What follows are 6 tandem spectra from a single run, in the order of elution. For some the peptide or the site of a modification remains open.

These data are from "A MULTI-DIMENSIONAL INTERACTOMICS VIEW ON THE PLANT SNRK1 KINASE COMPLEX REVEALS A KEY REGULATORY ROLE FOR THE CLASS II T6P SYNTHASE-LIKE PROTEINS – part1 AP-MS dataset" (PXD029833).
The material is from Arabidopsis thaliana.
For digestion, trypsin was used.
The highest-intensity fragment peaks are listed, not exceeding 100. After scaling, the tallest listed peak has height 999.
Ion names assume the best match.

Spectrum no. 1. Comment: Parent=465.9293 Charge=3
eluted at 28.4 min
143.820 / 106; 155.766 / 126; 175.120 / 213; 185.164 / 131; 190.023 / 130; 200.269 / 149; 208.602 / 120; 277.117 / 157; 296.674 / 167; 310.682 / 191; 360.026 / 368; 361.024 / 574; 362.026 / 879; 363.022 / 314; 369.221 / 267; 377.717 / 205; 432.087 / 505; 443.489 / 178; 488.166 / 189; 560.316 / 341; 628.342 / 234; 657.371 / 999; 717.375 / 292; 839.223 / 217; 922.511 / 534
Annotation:
y6	657.371
y9	922.511
y5	560.316
y1	175.120
y7^2	377.717
Suggested sequence: FPTKPAPPSQAVR 90%

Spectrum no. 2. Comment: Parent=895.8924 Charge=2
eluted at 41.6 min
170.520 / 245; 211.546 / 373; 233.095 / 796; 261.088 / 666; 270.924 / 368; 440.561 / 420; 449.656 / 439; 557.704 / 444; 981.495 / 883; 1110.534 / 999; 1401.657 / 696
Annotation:
y10	1110.534
y9	981.495
a2	233.095
y13	1401.657
b2	261.088
Suggested sequence: MEESGFESTTISDVMK 90%

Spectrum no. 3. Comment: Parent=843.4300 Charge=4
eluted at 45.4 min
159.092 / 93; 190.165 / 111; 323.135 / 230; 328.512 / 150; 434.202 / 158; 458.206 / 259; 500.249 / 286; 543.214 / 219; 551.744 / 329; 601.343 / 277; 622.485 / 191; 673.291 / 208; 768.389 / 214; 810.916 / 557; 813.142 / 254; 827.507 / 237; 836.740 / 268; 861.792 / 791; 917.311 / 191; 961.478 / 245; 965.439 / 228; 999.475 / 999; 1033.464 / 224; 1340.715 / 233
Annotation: -
Suggested sequence: unknown

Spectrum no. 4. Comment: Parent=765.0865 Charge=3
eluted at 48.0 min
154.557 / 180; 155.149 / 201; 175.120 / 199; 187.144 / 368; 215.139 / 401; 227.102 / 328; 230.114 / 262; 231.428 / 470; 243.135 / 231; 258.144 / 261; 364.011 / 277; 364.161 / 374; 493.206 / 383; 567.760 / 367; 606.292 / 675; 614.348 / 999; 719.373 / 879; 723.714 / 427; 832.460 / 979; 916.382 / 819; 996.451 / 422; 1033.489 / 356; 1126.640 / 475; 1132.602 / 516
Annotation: -
Suggested sequence: none found

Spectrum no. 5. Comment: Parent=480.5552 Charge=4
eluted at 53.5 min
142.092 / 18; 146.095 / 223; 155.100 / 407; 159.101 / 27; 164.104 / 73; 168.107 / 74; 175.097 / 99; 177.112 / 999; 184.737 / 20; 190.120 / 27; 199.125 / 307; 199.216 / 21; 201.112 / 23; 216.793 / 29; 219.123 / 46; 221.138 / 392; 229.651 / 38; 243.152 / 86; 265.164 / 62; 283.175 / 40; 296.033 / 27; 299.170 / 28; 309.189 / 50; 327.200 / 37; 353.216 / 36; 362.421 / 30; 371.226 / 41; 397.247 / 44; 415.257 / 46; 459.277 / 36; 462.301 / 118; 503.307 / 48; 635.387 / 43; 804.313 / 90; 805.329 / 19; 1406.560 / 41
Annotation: -
Suggested sequence: not identified

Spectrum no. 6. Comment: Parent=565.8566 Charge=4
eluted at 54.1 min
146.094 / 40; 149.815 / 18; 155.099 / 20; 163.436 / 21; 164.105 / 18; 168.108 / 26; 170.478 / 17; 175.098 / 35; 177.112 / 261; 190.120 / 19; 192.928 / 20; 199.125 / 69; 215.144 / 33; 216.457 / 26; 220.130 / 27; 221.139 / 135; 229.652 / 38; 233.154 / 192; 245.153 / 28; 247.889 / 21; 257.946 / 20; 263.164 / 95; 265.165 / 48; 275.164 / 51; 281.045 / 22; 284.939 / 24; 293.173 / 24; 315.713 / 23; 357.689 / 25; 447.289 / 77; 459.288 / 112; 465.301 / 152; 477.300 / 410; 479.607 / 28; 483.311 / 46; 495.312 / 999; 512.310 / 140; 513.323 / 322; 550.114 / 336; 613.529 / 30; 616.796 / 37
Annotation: -
Suggested sequence: unknown